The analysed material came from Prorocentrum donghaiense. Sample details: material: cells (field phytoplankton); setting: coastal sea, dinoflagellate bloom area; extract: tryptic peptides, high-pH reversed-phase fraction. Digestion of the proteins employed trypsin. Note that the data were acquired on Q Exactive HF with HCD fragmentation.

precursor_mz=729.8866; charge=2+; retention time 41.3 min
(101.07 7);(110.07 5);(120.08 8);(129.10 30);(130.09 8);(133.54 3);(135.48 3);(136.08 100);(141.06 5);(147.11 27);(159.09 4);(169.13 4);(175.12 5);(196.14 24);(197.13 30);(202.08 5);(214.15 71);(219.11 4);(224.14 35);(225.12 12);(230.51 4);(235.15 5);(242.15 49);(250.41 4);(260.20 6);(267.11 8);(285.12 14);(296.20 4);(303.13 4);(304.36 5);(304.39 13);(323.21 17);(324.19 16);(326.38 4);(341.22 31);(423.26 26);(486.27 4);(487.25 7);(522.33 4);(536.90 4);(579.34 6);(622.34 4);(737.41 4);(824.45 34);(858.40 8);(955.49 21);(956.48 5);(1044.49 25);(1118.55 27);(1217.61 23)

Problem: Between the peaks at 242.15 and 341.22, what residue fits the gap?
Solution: Gap: 99.07 | Match: valine (V) | Residue mass: 99.07

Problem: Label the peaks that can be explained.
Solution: 147.11: y1 +K | 260.20: y2 +L | 423.26: y3 +Y | 522.33: y4 +V | 579.34: y5 +G | 737.41: y7 +SA | 824.45: y8 +S | 955.49: y9 +M | 1118.55: y10 +Y | 1217.61: y11 +V | 242.15: b2 +QL | 341.22: b3 +V | 129.10: y1-18 | 130.09: y1-17 | 224.14: b2-18 | 225.12: b2-17 | 323.21: b3-18 | 324.19: b3-17 | 486.27: b4-18 | 487.25: b4-17 | 101.07: a1 | 214.15: a2 | 303.13: int. SSAG | 136.08: Y immonium

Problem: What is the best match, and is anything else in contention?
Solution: QLVYMSSAGVYLK
Confidence: 99%

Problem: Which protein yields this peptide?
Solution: 3-beta hydroxysteroid dehydrogenase/isomerase domain-containing protein (PCOR1329_LOCUS2370, A0ABN9PMH0, Prorocentrum cordatum), residues 90 to 102.

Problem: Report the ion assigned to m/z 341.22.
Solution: The identity of the m/z 341.22 peak is b3: the first 3 residues (QLV), charge 1+.

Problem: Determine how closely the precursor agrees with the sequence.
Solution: The m/z should be 729.8867 in theory, so the error is -0.1 ppm.